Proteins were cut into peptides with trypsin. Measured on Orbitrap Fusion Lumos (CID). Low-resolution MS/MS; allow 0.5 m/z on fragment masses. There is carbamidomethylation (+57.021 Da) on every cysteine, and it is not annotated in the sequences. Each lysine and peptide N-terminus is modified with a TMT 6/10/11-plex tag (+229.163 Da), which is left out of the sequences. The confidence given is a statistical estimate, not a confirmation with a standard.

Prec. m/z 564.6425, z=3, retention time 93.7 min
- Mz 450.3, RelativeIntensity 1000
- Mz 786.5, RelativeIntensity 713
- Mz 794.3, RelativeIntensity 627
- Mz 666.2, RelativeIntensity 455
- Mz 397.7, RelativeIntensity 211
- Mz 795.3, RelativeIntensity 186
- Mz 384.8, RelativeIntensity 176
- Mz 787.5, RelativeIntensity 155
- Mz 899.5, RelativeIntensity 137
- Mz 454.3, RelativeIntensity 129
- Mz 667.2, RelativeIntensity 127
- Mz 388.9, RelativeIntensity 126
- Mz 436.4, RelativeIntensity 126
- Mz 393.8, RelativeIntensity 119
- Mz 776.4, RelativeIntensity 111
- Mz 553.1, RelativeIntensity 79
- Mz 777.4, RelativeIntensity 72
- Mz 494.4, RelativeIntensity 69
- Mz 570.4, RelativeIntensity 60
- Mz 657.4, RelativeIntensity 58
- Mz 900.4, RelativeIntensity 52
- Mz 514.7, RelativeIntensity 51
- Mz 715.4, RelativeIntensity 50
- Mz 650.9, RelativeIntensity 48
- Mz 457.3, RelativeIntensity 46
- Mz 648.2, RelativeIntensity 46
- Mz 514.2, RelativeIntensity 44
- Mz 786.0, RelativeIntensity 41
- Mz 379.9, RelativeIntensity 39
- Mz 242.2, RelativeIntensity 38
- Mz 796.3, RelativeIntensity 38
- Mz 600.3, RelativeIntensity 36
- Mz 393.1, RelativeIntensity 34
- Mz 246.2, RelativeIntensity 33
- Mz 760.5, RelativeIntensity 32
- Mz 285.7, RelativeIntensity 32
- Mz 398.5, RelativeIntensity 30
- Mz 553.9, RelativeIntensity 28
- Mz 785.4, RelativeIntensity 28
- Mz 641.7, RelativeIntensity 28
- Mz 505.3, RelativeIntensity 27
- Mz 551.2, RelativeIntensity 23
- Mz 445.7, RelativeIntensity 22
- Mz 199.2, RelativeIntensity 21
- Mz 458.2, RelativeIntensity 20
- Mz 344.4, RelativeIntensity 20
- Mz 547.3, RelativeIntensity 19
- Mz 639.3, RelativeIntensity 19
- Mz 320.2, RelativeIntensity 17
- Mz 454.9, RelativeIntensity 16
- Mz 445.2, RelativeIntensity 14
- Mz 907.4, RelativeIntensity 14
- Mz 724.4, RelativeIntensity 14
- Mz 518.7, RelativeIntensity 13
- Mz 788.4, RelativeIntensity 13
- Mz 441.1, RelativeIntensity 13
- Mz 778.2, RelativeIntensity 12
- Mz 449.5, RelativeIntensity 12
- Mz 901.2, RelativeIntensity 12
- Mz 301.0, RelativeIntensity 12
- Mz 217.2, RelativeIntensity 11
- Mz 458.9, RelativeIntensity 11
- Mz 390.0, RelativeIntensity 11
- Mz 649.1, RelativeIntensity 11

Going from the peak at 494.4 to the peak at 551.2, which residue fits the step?
The gap amounts to 56.8; the matching residue is glycine (G) at residue mass 57.0.

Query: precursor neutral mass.
That works out to 1690.906 Da: (m/z − 1.00728) × 3.

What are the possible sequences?
NILSEIQNGTFAR - 90%

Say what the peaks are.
[(246.2, "y2"), (393.8, "b5^2"), (397.7, "y7^2"), (450.3, "b6^2"), (457.3, "b2"), (494.4, "y4"), (505.3, "b7-H2O^2"), (551.2, "y5"), (570.4, "b3"), (657.4, "b4"), (776.4, "y7-NH3"), (777.4, "y7-NH3 isotope"), (786.5, "b5"), (787.5, "b5 isotope"), (899.5, "b6"), (900.4, "b6 isotope")]

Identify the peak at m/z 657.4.
The peak at m/z 657.4 is assigned to b4, which represents the first 4 residues (NILS), charge 1+.

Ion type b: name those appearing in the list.
b2, b3, b4, b5 and b6.

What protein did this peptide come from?
Acetohydroxy-acid reductoisomerase (ilvC, B1X3L2), residues 277 to 289.

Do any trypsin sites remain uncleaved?
Zero missed sites.